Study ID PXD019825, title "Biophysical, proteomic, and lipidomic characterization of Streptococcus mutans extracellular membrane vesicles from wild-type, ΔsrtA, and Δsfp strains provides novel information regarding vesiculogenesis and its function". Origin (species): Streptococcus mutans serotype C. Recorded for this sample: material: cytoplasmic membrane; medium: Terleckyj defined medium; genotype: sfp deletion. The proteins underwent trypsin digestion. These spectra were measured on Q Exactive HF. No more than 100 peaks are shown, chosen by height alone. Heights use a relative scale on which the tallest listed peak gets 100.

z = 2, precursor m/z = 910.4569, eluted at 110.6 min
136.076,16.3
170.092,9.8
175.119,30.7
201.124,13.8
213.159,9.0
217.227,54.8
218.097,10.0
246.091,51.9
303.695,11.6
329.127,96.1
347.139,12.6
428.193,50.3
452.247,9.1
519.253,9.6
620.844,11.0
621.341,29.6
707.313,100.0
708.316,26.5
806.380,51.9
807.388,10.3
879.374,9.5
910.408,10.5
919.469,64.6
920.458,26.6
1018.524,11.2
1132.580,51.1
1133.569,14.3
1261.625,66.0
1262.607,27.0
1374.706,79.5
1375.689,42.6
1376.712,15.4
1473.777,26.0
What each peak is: 175.119: y1+, 519.253: y4+, 707.313: y6+, 806.380: y7+, 919.469: y8+, 1132.580: y10+, 1261.625: y11+, 1374.706: y12+, 1473.777: y13+, 246.091: b2+, 347.139: b3+, 329.127: b3-H2O+, 428.193: b4-H2O+, 218.097: a2+, 201.124: int(TV), 213.159: int(VI), 708.316: y6+ isotope, 807.388: y7+ isotope
Match: NMTVIENVLVGMENTR
ID confidence: 0.99
Competing matches: none close
Elemental formula: C75H130N22O26S2
Mass error: +1.3 ppm
Matched intensity: 72%
Bonds covered: 10 of 15
From protein: ABC transporter ATP-binding protein (IGS65_000435, A0AAX1K376)